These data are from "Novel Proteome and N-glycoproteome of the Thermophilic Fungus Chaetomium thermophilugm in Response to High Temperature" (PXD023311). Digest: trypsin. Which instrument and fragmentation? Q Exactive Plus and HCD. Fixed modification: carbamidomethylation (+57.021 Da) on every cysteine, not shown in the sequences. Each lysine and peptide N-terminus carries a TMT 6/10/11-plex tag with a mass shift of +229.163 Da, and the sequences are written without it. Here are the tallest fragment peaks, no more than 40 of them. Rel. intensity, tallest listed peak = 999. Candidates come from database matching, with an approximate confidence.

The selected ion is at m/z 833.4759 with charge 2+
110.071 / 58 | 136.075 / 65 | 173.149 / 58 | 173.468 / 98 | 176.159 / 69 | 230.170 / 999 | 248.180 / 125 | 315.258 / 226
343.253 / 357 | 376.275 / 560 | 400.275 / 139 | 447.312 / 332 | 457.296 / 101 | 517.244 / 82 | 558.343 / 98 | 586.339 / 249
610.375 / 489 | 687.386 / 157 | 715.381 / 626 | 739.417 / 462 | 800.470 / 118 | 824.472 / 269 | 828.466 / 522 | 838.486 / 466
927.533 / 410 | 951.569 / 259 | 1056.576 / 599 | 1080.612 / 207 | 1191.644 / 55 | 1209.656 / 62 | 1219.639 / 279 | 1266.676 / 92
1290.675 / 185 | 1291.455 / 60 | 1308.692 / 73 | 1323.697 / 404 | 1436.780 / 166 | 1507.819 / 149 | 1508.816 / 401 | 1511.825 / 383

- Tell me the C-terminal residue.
  Lysine (K).

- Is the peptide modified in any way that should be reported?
  No, none.

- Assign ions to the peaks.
  y1 376.275
y2 447.312
y3 610.375
y4 739.417
y5 838.486
y6 951.569
y7 1080.612
y8 1209.656
y9 1266.676
y10 1323.697
b1 343.253
b2 400.275
b3 457.296
b4 586.339
b5 715.381
b6 828.466
b7 927.533
b8 1056.576
b9 1219.639
b10 1290.675
y8-H2O 1191.644
a1 315.258
a4 558.343
a5 687.386
a6 800.470
precursor-H2O(2+) 824.472
imm. Y 136.075
whole tag 230.170

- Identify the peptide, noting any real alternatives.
  - LGGEEIVEYAK (prob. 0.99)

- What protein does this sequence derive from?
  Dolichol-phosphate mannosyltransferase subunit 1 (CTHT_0030470, G0S3S5, Chaetomium thermophilum), residues 226 to 236.

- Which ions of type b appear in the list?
  b1, b2, b3, b4, b5, b6, b7, b8, b9 and b10.

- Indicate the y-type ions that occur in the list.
  y1, y2, y3, y4, y5, y6, y7, y8, y9 and y10.

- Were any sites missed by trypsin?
  None.